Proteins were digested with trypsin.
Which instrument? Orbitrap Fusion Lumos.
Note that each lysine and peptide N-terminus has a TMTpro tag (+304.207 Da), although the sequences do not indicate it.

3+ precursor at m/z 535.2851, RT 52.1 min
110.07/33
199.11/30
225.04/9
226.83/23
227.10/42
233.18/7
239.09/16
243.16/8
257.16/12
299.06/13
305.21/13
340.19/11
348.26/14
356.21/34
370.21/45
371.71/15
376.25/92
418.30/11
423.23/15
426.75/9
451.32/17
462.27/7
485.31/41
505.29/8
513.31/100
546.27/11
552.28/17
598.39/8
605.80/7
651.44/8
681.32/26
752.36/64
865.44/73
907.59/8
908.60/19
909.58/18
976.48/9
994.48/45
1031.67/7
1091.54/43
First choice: AHPQ(+0.98)LAEEFTR [very strong]
PTMs: deamidation on Q4
Elemental formula: C65[13C]7H111N17[15N]2O22
Precursor mass error: +0.5 ppm
Neutral mass: 1602.833 Da
Ion assignments: [(110.07, "imm. H"), (199.11, "internal PQ(+0.98)-CO"), (227.10, "internal PQ(+0.98)"), (257.16, "b2²⁺"), (305.21, "cleaved tag"), (340.19, "internal PQ(+0.98)L"), (348.26, "a1"), (370.21, "b4²⁺"), (376.25, "b1"), (423.23, "y3"), (426.75, "b5²⁺"), (462.27, "b6²⁺"), (485.31, "a2"), (513.31, "b2"), (546.27, "y9²⁺"), (552.28, "y4"), (605.80, "y10-H2O²⁺"), (681.32, "y5"), (752.36, "y6"), (865.44, "y7"), (976.48, "y8-H2O"), (994.48, "y8"), (1091.54, "y9")]